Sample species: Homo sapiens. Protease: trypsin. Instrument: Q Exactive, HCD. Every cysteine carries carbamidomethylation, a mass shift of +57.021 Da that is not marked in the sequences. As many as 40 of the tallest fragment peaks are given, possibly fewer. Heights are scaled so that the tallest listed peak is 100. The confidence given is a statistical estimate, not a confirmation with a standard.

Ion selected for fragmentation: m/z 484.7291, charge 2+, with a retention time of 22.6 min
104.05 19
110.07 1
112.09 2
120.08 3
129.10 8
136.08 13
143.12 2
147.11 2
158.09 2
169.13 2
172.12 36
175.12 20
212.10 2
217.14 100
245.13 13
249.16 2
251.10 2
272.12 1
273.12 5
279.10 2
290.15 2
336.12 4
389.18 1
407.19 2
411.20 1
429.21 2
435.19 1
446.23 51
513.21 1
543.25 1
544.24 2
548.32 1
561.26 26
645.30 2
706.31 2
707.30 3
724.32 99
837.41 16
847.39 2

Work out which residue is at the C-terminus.
R, that is, arginine.

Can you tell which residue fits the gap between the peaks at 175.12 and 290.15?
The observed gap, 115.03, agrees with the residue mass of aspartate (D), 115.03.

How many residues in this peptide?
It contains 8 residues.

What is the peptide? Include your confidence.
MIYDGVDR (confidence 0.99)

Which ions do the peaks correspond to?
104.05 is imm. M | 112.09 is imm. R-NH3 | 136.08 is imm. Y | 158.09 is y_1-NH3 | 175.12 is y_1 | 217.14 is a_2 | 245.13 is b_2 | 251.10 is internal-YD-CO | 272.12 is internal-DGV | 273.12 is y_2-NH3 | 279.10 is internal-YD | 290.15 is y_2 | 336.12 is internal-YDG | 429.21 is y_4-NH3 | 435.19 is internal-YDGV | 446.23 is y_4 | 543.25 is y_5-H2O | 544.24 is y_5-NH3 | 561.26 is y_5 | 706.31 is y_6-H2O | 707.30 is y_6-NH3 | 724.32 is y_6 | 837.41 is y_7

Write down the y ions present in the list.
y1, y2, y4, y5, y6 and y7.

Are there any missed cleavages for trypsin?
No, none.

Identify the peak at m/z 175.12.
The ion y_1 accounts for m/z 175.12: the last residue (R), charge 1+.

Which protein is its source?
Bone morphogenetic protein 10 (BMP10, O95393), residues 156 to 163.